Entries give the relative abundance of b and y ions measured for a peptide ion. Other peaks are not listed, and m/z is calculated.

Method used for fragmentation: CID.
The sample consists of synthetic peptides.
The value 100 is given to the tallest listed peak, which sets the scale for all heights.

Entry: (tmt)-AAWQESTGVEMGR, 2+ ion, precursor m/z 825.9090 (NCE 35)
1288.637 100 b10
1279.574 99 y11
1350.611 89 y12
836.393 88 y8
815.425 81 b5
1093.494 81 y10
363.181 64 y3
372.244 62 b2
686.382 62 b4
965.436 59 y9
1159.594 57 b9
558.324 56 b3
301.207 53 b1
1060.526 37 b8
648.313 35 y6
902.457 28 b6
1476.699 28 b12
749.361 23 y7
1003.505 23 b7
492.223 22 y4
1419.678 15 b11
591.292 10 y5
675.809 4 y12++
640.290 3 y11++
418.700 2 y8++
232.140 1 y2
483.221 1 y9++

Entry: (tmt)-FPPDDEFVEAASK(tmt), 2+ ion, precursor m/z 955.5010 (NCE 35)
767.385 100 y12++
1534.726 39 b12
1533.763 33 y12
377.239 24 b1
1109.604 22 y8
801.398 20 b5
1224.631 19 y9
686.371 18 b4
605.382 12 y4
463.308 9 y2
734.425 9 y5
534.345 7 y3
980.561 6 y7
376.276 5 y1
833.493 5 y6
930.441 5 b6
1305.620 5 b9
1436.711 4 y11
1176.578 3 b8
1339.658 3 y10
1376.657 3 b10
1447.694 3 b11
1077.509 2 b7
474.291 1 b2
718.859 1 y11++

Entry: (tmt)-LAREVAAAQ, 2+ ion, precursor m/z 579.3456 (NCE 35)
506.311 100 b8++
470.793 49 b7++
1011.615 37 b8
435.274 22 b6++
940.578 20 b7
350.221 16 b4++
815.437 16 y8
399.755 13 b5++
869.541 13 b6
744.400 11 y7
218.114 8 y2
798.503 8 b5
343.254 6 b1
414.291 5 b2
459.256 4 y5
699.435 4 b4
360.188 2 y4
372.704 2 y7++
289.151 1 y3
588.299 1 y6